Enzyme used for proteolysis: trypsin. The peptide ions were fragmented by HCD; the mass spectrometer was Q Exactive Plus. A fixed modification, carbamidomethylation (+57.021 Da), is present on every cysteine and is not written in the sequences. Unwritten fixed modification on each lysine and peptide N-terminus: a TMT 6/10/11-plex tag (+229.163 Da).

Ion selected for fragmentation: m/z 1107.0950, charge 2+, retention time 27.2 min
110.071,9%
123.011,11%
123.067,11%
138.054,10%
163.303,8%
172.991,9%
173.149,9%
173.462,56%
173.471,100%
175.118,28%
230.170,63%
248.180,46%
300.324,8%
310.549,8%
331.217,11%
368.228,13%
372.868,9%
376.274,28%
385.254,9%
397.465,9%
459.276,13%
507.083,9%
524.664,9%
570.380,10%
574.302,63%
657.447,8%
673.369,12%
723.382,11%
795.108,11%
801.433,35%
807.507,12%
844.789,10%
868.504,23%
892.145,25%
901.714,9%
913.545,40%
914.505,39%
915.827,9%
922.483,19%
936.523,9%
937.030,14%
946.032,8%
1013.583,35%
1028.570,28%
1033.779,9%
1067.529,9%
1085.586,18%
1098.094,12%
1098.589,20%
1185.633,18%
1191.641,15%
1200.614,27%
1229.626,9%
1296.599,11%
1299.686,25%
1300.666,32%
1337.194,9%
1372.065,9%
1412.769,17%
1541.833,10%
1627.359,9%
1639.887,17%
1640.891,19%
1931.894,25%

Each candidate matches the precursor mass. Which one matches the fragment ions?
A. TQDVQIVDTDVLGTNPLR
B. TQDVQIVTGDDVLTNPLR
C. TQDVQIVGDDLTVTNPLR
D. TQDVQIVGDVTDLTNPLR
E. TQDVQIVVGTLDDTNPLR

C, which is TQDVQIVGDDLTVTNPLR. Per candidate, the matched b and y ions number 14 for A, 13 for B, 17 for C, 15 for D and 13 for E.

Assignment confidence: good, 90%
Assigned peaks:
b3	574.302
cleaved tag	230.170
y8	913.545
b6	914.505
b5	801.433
b7	1013.583
b10	1300.666
y9	1028.570
y1	175.118
y11	1200.614
y12	1299.686
precursor-17^2+	1098.589
y15 iso1	1640.891
b9	1185.633
y13	1412.769
y15	1639.887
b2	459.276
y3-17	368.228
b4	673.369
precursor-18^2+	1098.094
b1	331.217
y3	385.254